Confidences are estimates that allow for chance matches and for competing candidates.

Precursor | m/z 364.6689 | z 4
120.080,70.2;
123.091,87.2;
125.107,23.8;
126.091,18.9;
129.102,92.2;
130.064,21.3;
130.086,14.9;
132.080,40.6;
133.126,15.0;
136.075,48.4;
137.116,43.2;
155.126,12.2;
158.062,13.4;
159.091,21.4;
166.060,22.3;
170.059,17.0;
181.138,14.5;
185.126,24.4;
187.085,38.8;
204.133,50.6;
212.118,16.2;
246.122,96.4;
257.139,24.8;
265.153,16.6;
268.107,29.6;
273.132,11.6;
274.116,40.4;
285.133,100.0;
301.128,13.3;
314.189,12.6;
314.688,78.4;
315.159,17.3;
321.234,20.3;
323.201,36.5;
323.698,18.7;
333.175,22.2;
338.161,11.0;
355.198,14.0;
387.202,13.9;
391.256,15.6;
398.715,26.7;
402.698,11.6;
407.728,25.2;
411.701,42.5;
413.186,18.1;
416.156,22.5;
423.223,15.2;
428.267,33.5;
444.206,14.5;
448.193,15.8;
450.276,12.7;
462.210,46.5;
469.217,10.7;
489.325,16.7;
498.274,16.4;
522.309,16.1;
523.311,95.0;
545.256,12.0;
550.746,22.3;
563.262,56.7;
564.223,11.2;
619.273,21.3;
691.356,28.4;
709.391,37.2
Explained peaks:
- imm(F), 120.080
- y(1)-H2O, 129.102
- y(1)-NH3, 130.086
- imm(Y), 136.075
- y(2), 204.133
- y(5)-H2O^2, 273.132
- y(3)-H2O, 315.159
- y(3), 333.175
- b(3)-H2O, 338.161
- y(7)-H2O^2, 402.698
- y(7)^2, 411.701
- y(10)^3, 413.186
- HYD internal, 416.156
- y(4)-H2O, 444.206
- FHY internal, 448.193
- y(11)^3, 462.210
- y(8)^2, 469.217
- y(5)-H2O, 545.256
- y(9)^2, 550.746
- y(5), 563.262
- y(10)^2, 619.273
- y(6), 691.356
Peptide: AFHYDMKTEEGK, 0.99
PTMs: none
Elemental formula: C64H94N16O21S
Intensity explained: 34%
Bonds covered: 9 of 11
Order not shown by the fragments: T8-E9, G11-K12

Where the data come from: The sample was obtained from Homo sapiens. The sample: material: cultured cells; health: ovarian cancer; strain: TOV-21; method: spike-in SILAC, Q Exactive. Cleavage enzyme: trypsin. Fragmentation used: HCD.